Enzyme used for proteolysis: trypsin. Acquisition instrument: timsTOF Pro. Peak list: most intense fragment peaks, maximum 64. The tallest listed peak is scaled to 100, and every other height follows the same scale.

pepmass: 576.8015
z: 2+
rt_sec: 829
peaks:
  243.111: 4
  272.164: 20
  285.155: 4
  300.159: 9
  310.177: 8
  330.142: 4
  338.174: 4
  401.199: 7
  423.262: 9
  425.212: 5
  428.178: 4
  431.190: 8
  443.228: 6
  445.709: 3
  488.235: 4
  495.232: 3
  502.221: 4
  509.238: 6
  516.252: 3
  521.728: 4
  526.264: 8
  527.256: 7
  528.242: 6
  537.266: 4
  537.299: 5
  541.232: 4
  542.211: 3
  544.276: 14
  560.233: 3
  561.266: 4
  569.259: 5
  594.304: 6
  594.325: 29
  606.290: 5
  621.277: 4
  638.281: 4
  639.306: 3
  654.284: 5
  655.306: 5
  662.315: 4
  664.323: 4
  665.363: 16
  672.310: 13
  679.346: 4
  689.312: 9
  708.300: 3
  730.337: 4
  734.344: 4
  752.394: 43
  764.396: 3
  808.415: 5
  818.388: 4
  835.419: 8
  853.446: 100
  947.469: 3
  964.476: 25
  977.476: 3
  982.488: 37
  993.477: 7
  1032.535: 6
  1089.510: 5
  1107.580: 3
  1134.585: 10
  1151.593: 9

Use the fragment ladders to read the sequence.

Precursor at m/z 576.8015 and 2+, hence neutral mass 1151.588 Da.

From a start of water plus a proton (19.018), the y ions read from the C-terminal end:
y2 310.177: +291.159 = perhaps K + Y (order unknown)
y3 423.262: +113.085 = L/I
y4 537.299: +114.037 = N
y5 594.325: +57.026 = G
y6 665.363: +71.038 = A
y7 752.394: +87.031 = S
y8 853.446: +101.052 = T
y9 982.488: +129.042 = E
Last y ion to MH+: 170.11 = L/I with the terminal +57.02

From the N-terminus, the b series, with one proton (1.007) as its origin:
b2 300.159: +299.152 = perhaps L/I + W (order unknown)
b3 401.199: +101.040 = T
b4 488.235: +87.036 = S
b ion 730.337: +242.102 = perhaps N + Q (order unknown)
Step from the final b ion to the whole peptide (MH+ - H2O): 404.25 = an unread stretch

Reading, N- to C-terminus: [+57.0215]-LETSAGNL[291.159] (unresolved stretches are given as masses). Any L could be I.

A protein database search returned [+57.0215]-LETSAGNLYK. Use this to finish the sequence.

The gap of 291.159 is YK, calculated 291.158.
Peptide mass: 1151.582 Da (calculated).

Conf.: fairly confident
Identified fragments:
243.111,int. AGN
272.164,a2
285.155,int. GNL
300.159,b2
310.177,y2
330.142,int. SAGN
401.199,b3
423.262,y3
488.235,b4
537.299,y4
594.325,y5
665.363,y6
730.337,b7
752.394,y7
853.446,y8
964.476,y9-H2O
982.488,y9